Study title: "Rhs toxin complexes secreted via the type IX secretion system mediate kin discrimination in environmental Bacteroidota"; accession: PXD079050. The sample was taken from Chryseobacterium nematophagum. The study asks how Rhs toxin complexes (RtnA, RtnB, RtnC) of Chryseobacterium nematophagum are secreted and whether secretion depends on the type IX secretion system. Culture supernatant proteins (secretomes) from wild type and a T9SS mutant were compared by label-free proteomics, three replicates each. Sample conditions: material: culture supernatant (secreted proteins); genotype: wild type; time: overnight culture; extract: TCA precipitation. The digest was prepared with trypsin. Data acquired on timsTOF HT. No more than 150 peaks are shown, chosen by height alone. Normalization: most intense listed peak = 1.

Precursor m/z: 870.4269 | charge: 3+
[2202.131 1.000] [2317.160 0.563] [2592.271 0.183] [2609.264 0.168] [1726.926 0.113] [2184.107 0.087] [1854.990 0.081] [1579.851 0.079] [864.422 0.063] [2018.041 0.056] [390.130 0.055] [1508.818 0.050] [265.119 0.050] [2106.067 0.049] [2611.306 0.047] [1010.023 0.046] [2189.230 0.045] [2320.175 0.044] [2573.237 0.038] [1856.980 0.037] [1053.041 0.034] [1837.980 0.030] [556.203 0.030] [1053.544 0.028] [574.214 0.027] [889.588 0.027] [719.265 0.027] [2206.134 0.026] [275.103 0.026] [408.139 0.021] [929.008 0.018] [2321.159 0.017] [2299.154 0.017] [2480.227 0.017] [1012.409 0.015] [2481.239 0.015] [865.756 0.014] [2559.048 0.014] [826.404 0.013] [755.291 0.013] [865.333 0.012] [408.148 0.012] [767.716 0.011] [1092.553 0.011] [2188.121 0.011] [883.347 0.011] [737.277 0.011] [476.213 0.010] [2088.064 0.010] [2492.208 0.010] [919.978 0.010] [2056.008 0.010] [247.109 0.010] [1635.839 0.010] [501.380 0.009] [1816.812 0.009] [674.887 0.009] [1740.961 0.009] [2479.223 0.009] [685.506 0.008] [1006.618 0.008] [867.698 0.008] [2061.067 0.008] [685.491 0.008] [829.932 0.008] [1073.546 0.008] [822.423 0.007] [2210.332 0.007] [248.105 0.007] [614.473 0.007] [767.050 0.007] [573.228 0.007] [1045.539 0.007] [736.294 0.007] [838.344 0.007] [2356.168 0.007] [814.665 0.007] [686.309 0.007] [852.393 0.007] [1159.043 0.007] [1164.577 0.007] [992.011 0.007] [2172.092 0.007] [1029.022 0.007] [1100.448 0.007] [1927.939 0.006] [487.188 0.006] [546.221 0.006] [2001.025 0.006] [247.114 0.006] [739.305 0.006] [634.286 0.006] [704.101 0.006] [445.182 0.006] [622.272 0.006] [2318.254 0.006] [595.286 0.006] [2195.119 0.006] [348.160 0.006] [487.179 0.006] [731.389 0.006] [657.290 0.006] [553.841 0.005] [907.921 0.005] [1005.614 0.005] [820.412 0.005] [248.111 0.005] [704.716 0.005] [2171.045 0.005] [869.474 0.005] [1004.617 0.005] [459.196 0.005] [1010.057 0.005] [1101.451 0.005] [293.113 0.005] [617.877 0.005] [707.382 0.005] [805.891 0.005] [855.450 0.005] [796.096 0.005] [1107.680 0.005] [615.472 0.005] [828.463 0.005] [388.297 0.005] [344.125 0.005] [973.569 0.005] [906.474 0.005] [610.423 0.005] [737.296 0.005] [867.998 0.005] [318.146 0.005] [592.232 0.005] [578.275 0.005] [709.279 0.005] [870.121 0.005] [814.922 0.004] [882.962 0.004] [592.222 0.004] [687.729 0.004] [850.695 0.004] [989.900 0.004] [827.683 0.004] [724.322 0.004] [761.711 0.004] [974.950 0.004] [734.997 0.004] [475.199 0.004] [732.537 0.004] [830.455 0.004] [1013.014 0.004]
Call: EYDPSYQFAC[Carbamidomethyl]DKTDGFALLLKK
Match confidence: 90%
PTMs: carbamidomethylation on C10
Theoretical neutral mass: 2608.2519 Da
Precursor mass error: +2.7 ppm
Intensity explained: 68%
Backbone bonds with an ion: 13 of 21
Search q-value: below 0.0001
Neutral mass: 2608.259 Da
Stretches of unproven order: C10-T13, G15-L18, L20-K22
Ions assigned: 2202.13: y19, 2317.16: y20, 2609.26: parent, 1726.93: y15, 2184.11: y19-H2O, 1854.99: y16, 1579.85: y14, 864.42: parent-H2O+++, 2018.04: y17, 390.13: b3-H2O, 1508.82: y13, 265.12: a2, 1053.04: y18++, 1053.54: y18++ iso1, 574.21: b5-H2O, 889.59: y8, 275.10: b2-H2O, 408.14: b3, 2299.15: y20-H2O, 2480.23: y21, 1012.41: b8-H2O, 2481.24: y21 iso1, 755.29: b6, 865.33: b7-H2O, 1092.55: y19-H2O++, 883.35: b7, 737.28: b6-H2O, 476.21: PSYQ internal, 2088.06: y18-NH3, 501.38: y4, 2001.03: y17-NH3, 487.18: b4-H2O, 1005.61: y9 iso1, 1004.62: y9, 293.11: b2, 855.45: y15-NH3++, 388.30: y3, 592.22: b5, 989.90: b17-NH3++, 475.20: AC[Carbamidomethyl]DK internal